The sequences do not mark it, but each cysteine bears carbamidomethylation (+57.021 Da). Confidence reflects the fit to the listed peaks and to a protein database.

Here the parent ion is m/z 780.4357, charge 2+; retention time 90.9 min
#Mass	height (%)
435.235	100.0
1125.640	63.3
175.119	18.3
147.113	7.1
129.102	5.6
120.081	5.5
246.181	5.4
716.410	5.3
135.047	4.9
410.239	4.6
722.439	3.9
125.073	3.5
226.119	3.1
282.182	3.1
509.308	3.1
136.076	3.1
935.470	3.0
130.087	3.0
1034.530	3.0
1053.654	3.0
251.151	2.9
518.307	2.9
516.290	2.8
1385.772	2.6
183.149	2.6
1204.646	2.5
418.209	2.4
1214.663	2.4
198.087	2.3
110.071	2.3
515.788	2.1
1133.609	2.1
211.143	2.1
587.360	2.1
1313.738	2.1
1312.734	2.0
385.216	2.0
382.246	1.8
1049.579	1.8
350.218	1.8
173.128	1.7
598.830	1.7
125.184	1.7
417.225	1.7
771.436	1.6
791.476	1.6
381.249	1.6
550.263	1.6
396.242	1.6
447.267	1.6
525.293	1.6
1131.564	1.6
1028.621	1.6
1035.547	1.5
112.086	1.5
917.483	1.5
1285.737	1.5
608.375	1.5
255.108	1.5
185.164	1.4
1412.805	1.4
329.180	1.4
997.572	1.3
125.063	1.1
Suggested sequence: GAPLAVVVFRDPYR
Confidence in the match: secure, 99%
PTMs: none | Precursor mass error: -3.3 ppm | Matched intensity: 70% | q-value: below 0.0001 | Protein: Large ribosomal subunit protein uL2 (NEMVEDRAFT_v1g234970, A7S5T9) | Position in protein: 55-68 | Observed mass: 1558.857 Da | Stretches of unproven order: G1-A2, L4-A5, V8-R10, P12-Y13
Fragment ions: 112.086 -> imm R-17 | 120.081 -> imm F | 136.076 -> imm Y | 175.119 -> y1 | 183.149 -> int. PL-28 | 211.143 -> int. PL | 226.119 -> b3 | 282.182 -> int. APL | 381.249 -> int. PLAV | 382.246 -> a5 | 410.239 -> b5 | 417.225 -> y3-18 | 418.209 -> y3-17 | 435.235 -> y3 | 509.308 -> b6 | 550.263 -> y4 | 608.375 -> b7 | 716.410 -> y12^2+ | 771.436 -> prec-18^2+ | 935.470 -> y7-17 | 1125.640 -> b11 | 1133.609 -> y9-17 | 1204.646 -> y10-17

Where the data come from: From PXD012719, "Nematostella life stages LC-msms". Taxonomy: Nematostella vectensis. Proteolysis was carried out with trypsin. MS/MS on Q Exactive, fragmentation by HCD.